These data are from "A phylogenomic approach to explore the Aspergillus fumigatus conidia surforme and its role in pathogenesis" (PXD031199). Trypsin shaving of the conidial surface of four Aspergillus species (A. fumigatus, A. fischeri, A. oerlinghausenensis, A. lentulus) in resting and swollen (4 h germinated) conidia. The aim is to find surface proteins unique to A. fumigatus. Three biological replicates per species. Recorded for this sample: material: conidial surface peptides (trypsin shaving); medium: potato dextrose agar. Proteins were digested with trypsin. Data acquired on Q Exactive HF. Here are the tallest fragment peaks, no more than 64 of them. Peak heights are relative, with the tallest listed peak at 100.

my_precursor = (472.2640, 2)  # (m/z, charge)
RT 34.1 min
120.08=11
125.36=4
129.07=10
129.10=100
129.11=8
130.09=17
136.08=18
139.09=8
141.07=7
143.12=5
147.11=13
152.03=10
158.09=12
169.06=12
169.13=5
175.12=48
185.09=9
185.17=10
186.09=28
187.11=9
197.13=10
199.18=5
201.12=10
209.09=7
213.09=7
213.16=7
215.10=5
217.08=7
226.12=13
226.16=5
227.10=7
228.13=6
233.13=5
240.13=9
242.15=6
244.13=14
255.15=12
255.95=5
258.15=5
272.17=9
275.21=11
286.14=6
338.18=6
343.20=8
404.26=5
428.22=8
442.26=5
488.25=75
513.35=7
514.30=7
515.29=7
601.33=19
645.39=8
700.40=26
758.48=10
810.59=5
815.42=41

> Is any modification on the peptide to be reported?
No, nothing to report.

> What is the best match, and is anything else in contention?
- KDVIPSER 0.99

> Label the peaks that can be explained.
- 488.25: y4
- 175.12: y1
- 815.42: y7
- 700.40: y6
- 601.33: y5
- 244.13: b2
- 226.12: b2-H2O
- 158.09: y1-NH3
- 129.11: imm. R
- 343.20: b3
- 227.10: b2-NH3

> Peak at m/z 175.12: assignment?
Assignment for m/z 175.12: y1, i.e. the last residue (R), charge 1+.

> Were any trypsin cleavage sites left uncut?
1, namely after K1.